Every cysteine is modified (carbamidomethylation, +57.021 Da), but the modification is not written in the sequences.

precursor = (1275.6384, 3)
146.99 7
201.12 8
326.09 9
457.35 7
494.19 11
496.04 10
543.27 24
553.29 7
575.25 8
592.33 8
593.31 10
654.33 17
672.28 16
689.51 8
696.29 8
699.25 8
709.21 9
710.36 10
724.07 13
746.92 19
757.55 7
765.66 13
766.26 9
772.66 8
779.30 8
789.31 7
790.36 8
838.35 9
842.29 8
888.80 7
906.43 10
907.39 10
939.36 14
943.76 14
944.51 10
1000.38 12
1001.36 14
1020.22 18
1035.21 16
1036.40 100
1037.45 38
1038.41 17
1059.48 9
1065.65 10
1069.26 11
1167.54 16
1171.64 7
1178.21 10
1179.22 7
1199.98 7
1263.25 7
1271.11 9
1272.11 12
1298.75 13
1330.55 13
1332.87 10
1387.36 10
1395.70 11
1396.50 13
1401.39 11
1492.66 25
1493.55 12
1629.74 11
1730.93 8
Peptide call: LVLNRNPVNYFAEVEQLAFDPNNMPPGIEPSPDK (confident)
Elemental formula: C172H262N44O53S
Mass error: +1.4 ppm
Share of listed intensity explained: 52%
Order not shown by the fragments: L1-L3, N4-N6, P7-V8, N9-Y10, A12-E13, E15-Q16, A18-D20, P21-N23, G27-I28, P30-D33
Peak assignments:
mz,ion
146.99,y1
543.27,y5
672.28,y6
842.29,y8
939.36,y9
1036.40,y10
1167.54,y11
1492.66,y14
746.92,y14 2+
326.09,b3
710.36,b6
906.43,b8
592.33,b10 2+
1330.55,b11
765.66,b13 2+
1629.74,b14
943.76,b16 2+
1000.38,b17 2+
654.33,y6-H2O
789.31,b7-H2O
790.36,b7-NH3
779.30,a7
1730.93,a15
1037.45,y10 iso1
1493.55,y14 iso1

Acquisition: Enzyme used for proteolysis: trypsin. Spectra from Orbitrap Fusion, fragmentation method HCD. Fragment m/z values are accurate only to about 0.5.